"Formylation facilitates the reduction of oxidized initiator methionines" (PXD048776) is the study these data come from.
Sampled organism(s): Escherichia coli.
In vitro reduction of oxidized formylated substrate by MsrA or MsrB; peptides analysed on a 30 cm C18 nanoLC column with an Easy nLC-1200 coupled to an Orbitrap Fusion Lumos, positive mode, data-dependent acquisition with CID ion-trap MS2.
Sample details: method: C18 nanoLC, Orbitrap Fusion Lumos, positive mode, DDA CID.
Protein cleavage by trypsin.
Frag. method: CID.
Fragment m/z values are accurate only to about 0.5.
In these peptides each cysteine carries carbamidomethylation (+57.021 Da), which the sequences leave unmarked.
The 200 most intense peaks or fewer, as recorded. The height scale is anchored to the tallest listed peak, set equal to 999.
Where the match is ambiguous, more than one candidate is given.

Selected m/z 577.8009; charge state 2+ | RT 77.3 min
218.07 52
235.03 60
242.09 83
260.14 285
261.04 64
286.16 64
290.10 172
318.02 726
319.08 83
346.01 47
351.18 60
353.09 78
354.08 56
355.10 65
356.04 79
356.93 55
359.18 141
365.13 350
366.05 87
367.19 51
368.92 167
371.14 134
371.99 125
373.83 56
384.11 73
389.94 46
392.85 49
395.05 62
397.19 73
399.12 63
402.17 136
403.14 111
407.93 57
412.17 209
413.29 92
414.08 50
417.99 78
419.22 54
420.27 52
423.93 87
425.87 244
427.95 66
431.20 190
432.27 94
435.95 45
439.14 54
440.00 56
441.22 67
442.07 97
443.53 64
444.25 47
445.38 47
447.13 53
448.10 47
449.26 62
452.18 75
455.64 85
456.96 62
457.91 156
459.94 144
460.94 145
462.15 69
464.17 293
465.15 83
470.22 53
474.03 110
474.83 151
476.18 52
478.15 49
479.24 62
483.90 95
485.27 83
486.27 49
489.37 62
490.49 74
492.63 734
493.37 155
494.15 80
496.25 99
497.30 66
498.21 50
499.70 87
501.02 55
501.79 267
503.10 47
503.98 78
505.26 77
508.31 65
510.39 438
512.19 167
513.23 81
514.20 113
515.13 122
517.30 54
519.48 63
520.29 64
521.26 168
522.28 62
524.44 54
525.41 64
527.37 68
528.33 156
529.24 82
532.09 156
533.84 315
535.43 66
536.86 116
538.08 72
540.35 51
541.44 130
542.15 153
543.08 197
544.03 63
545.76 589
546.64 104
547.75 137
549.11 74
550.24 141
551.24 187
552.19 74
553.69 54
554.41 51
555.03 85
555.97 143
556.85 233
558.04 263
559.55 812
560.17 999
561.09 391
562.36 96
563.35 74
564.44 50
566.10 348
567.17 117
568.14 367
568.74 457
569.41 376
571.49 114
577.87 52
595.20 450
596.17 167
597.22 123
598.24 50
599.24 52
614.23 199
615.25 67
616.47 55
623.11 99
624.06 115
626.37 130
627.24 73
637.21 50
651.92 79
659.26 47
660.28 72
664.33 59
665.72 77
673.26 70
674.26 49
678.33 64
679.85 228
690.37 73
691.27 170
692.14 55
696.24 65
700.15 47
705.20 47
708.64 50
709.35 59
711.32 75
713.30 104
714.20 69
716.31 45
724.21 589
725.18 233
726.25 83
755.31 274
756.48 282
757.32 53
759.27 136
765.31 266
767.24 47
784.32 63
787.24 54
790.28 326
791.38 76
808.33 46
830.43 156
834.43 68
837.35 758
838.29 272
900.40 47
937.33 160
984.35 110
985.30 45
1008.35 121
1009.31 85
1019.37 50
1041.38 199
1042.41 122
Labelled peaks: 218.07 [y2]; 365.13 [y3]; 464.17 [y4]; 595.20 [y5]; 724.21 [y6]; 837.35 [y7]; 984.35 [y8]; 492.63 [y8^2+]; 1041.38 [y9]; 318.02 [b3]; 431.20 [b4]; 560.17 [b5]; 691.27 [b6]; 790.28 [b7]; 937.33 [b8]; 1008.35 [b9]; 447.13 [y4-17]; 542.15 [b5-18]; 290.10 [a3]; 568.74 [precursor-18^2+]; 366.05 [y3 13C]; 465.15 [y4 13C]; 561.09 [b5 13C]; 596.17 [y5 13C]; 692.14 [b6 13C]; 725.18 [y6 13C]; 791.38 [b7 13C]; 838.29 [y7 13C]; 985.30 [y8 13C]; 1009.31 [b9 13C]; 1042.41 [y9 13C]
Peptide call: LGM[+15.9949]LEMVFAK, confident
Modified residues: oxidation on M3
Precursor mass error: -0.3 ppm
Bonds covered: 9 of 9
Taxon: Escherichia coli
Stretches of unproven order: none